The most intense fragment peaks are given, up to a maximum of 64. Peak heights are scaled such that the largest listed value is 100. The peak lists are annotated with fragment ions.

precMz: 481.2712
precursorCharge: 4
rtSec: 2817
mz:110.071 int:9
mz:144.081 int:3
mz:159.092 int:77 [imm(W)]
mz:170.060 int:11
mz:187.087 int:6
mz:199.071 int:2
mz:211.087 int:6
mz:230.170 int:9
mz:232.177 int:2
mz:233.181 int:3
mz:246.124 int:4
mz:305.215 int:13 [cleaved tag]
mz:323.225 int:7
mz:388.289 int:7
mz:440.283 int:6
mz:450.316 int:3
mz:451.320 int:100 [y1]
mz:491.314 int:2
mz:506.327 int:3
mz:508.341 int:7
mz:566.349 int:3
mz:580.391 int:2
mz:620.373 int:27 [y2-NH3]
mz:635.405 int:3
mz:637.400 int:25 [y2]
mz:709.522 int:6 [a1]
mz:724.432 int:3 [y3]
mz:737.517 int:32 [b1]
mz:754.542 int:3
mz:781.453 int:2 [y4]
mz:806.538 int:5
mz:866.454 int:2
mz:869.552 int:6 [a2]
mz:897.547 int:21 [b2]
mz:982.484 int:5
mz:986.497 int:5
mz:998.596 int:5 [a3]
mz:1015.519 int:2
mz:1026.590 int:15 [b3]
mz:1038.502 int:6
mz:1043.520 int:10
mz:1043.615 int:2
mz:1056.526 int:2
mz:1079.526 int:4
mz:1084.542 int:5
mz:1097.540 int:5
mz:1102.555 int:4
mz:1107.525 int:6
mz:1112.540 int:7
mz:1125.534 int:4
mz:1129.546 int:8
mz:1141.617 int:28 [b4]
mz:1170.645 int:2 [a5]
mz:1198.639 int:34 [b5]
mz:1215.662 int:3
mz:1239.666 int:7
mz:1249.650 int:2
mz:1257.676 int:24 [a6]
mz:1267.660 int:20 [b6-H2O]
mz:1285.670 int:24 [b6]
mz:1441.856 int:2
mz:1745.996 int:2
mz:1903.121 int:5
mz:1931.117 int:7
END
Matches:
1. (+304.21)-K(+304.21)C(+57.02)EDGSWK(+304.21) | 99%
Modified residues: a TMTpro tag on the N-terminus, a TMTpro tag on K1, carbamidomethylation on C2 and a TMTpro tag on K8; Theoretical neutral mass: 1921.0549 Da; Precursor mass error: +0.4 ppm; Intensity explained: 69%; Protein match: Acyl-coenzyme A thioesterase THEM4 (Them4, Q566R0); Residues: 58-65; Organism: Rattus norvegicus; Measured neutral mass: 1921.056 Da; Residues whose order the peaks leave open: none

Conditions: Taxon: Rattus norvegicus. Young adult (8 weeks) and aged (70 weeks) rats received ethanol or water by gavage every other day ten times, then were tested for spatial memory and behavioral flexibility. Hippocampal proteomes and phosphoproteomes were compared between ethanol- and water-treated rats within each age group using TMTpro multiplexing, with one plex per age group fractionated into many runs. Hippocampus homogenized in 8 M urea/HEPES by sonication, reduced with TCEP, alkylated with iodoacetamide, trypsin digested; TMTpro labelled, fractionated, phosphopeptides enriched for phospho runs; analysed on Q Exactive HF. Sample details: material: hippocampus; time: young adult (8 weeks old at start); tmt mix: ethanol gavage and water gavage rats; fraction: 8. Proteolysis was carried out with trypsin. Measured on Q Exactive HF.